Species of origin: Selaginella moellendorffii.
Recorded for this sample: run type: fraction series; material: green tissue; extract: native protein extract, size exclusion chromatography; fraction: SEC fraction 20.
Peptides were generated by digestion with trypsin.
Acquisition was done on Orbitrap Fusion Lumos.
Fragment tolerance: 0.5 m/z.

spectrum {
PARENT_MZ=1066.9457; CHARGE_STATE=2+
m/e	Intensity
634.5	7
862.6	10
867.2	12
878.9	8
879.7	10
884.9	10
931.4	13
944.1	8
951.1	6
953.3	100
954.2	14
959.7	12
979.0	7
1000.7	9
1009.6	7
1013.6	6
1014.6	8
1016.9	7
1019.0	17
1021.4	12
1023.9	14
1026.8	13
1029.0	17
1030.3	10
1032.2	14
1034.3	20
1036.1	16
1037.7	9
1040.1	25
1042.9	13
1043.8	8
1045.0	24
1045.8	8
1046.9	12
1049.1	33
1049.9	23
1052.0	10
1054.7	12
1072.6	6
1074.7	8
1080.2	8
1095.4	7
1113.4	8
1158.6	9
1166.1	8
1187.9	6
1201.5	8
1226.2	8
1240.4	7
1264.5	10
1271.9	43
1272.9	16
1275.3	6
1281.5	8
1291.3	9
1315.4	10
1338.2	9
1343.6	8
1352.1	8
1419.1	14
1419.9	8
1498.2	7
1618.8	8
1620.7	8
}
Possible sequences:
- EVPMEEFPSSSDSSSSESSK - 0.90
Modified residues: none; Chemical formula: C86H133N21O40S; Observed mass: 2131.877 Da; Residues whose order the peaks leave open: E1-V2, P3-E6, S11-K20
Assignments: 862.6: b7, 953.3: y18^2+, 959.7: b8, 1000.7: y10, 1046.9: b9, 1271.9: y13, 1272.9: y13 M+1, 1419.1: y14, 1419.9: y14 M+1